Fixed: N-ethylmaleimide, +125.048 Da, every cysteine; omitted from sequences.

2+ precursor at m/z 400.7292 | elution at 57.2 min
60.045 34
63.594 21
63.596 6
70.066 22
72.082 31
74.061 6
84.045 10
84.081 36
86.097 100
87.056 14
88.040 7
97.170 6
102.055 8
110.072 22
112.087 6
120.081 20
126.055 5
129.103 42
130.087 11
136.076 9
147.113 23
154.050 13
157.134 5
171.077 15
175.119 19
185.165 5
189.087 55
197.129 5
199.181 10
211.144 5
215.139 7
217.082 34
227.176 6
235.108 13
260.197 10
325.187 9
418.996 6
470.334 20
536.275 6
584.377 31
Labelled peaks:
ion	m/z
y1+	147.113
y2+	260.197
y4+	470.334
y5+	584.377
b2+	217.082
y1-H2O+	129.103
y1-NH3+	130.087
a1+	60.045
a2+	189.087
internal LI-CO	199.181
internal PL	211.144
internal LI	227.176
internal NPL	325.187
immonium P	70.066
immonium E-H2O	84.045
immonium K-NH3	84.081
immonium L/I	86.097
immonium N	87.056
immonium E	102.055
Proposed peptide: SENPLIK
How sure: 98%
Formula: C35H61N9O12 | Monoisotopic mass: 799.4440 Da | Error: -0.2 ppm | Bonds covered: 4 of 6 | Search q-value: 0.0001 | Protein match: Putative rRNA methyltransferase (dSpb1, Q9VXK5) | Residues: 507-513 | Taxon: Drosophila melanogaster | Observed mass: 799.444 Da

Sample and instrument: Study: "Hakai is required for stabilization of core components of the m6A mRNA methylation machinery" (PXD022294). The sample was taken from Drosophila melanogaster. Experimental condition: strain: S2R+; material: cells; genotype: control knockdown (lacZ dsRNA). The protein sample was treated with trypsin for digestion. For these measurements the instrument was Q Exactive Plus and fragmentation was done by HCD.